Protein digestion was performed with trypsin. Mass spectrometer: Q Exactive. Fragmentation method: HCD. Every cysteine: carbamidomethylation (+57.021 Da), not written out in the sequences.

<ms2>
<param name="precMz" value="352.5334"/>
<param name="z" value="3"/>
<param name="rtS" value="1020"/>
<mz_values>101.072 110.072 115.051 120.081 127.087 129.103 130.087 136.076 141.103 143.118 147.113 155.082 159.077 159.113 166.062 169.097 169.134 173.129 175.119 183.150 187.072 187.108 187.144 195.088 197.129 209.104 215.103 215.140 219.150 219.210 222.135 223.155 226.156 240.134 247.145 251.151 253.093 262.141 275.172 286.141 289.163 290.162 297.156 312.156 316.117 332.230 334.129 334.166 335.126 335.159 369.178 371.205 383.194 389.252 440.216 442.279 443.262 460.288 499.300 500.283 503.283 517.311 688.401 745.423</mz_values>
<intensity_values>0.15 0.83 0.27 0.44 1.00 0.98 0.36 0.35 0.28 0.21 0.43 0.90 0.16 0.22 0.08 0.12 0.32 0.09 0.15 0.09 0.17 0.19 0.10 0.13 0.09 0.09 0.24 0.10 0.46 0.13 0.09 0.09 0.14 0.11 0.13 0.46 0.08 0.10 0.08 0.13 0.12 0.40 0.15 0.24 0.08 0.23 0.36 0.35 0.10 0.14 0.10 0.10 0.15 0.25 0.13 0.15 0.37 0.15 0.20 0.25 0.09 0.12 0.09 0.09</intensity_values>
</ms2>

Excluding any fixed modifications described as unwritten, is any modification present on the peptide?
Yes, the peptide bears a diglycine remnant of ubiquitin on K8.

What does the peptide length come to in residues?
Residues: 9.

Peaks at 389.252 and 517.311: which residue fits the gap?
The gap equals 128.059 and corresponds to glutamine (Q), which has a residue mass of 128.059.

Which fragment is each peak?
y(1): 147.113
y(2): 389.252
y(3): 517.311
b(2): 155.082
b(4): 369.178
b(5): 440.216
y(1)-H2O: 129.103
y(1)-NH3: 130.087
y(3)-H2O: 499.300
y(3)-NH3: 500.283
a(2): 127.087
a(3): 226.156
int VDA: 286.141
int PVD: 312.156
int PVDA: 383.194
Q immonium: 101.072

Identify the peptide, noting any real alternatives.
GPVDAVQK[+114.0429]K (99%)

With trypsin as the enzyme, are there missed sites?
None present.

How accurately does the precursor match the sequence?
A theoretical m/z of 352.5330 puts the error at +1.2 ppm.

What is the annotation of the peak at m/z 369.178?
Peak at m/z 369.178, assigned b(4): the first 4 residues (GPVD), charge 1+.

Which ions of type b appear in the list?
b2, b4 and b5.